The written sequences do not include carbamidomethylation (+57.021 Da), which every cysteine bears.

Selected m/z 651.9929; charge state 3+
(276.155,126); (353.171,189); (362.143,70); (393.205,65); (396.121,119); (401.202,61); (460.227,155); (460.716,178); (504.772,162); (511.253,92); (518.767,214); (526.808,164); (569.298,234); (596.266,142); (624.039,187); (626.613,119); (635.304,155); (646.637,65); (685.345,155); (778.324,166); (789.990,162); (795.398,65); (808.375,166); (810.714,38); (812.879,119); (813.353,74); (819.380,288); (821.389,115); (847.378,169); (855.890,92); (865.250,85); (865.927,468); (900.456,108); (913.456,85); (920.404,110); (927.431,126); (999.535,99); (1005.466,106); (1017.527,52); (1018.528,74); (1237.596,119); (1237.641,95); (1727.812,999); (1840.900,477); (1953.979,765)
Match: LLNNMVHDVVWDEIEK
Probability correct: 90%
Modified residues: none
Calculated mass: 1952.9666 Da
Backbone bonds with an ion: 7 of 15
Neutral mass: 1952.957 Da
Order taken from the database: N3-V6, H7-D8, W11-I14, E15-K16
What each peak is: 276.155 -> y2; 460.227 -> b8-H2O^2; 460.716 -> b8-NH3^2; 518.767 -> b9^2; 635.304 -> y10^2; 819.380 -> y6; 855.890 -> y14-NH3^2; 900.456 -> y7-H2O; 999.535 -> y8-H2O; 1017.527 -> y8; 1018.528 -> b9-H2O; 1727.812 -> y14; 1840.900 -> y15; 1953.979 -> p

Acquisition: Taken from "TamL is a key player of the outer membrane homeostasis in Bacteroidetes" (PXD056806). The material is from Flavobacterium johnsoniae. Experimental condition: medium: CYE medium. The digesting enzyme was trypsin. Measurements were performed with timsTOF Pro as the instrument.